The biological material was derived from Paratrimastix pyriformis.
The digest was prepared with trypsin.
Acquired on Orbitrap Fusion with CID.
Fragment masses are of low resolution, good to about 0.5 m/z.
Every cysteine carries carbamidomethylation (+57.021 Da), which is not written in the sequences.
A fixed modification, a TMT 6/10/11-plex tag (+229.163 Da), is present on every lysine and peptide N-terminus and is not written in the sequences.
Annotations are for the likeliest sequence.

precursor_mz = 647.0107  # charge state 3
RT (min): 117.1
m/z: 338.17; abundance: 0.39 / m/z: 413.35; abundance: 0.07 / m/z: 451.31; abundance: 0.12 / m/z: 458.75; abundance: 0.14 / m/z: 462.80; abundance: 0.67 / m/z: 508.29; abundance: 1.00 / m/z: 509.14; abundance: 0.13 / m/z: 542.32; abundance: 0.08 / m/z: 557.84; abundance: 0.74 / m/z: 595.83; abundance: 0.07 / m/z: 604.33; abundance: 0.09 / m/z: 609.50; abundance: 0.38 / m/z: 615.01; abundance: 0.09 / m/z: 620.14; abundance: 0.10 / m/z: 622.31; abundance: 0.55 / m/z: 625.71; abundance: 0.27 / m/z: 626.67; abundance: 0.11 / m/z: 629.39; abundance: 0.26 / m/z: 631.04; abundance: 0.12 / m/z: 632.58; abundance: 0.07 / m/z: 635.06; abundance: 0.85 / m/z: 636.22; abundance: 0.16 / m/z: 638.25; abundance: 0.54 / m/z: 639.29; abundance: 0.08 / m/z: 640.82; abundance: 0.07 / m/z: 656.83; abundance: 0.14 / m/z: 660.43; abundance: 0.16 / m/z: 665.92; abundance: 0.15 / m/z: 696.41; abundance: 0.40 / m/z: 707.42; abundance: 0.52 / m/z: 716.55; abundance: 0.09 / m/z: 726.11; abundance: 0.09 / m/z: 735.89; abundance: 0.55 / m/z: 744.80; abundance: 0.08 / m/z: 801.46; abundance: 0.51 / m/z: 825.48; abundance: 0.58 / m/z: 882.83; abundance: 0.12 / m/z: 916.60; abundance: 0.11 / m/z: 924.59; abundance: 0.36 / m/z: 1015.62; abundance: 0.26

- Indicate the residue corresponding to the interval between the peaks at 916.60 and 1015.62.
  Difference 99.02, in line with valine (V) (residue mass 99.07).

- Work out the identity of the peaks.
  338.17 [y2 +YR] | 451.31 [y3 +I] | 609.50 [y5 +TG] | 696.41 [y6 +S] | 825.48 [y7 +E] | 413.35 [y7++] | 924.59 [y8 +V] | 462.80 [y8++] | 542.32 [b4] | 916.60 [b7 +VDC] | 1015.62 [b8 +V] | 557.84 [b9++ +V] | 622.31 [b10++ +E] | 665.92 [b11++ +S] | 716.55 [b12++ +T] | 744.80 [b13++ +G] | 801.46 [b14++ +I] | 882.83 [b15++ +Y] | 640.82 [y11-H2O++] | 656.83 [b11-H2O++] | 707.42 [b12-H2O++] | 735.89 [b13-H2O++] | 508.29 [y4 or b8++]

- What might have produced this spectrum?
  AALGVDCVVESTGIYR
Estimated confidence: 0.99
Also possible: none found

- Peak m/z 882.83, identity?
  Ion: b15++. m/z: 882.83. Corresponds to the first 15 residues (AALGVDCVVESTGIY), charge 2+.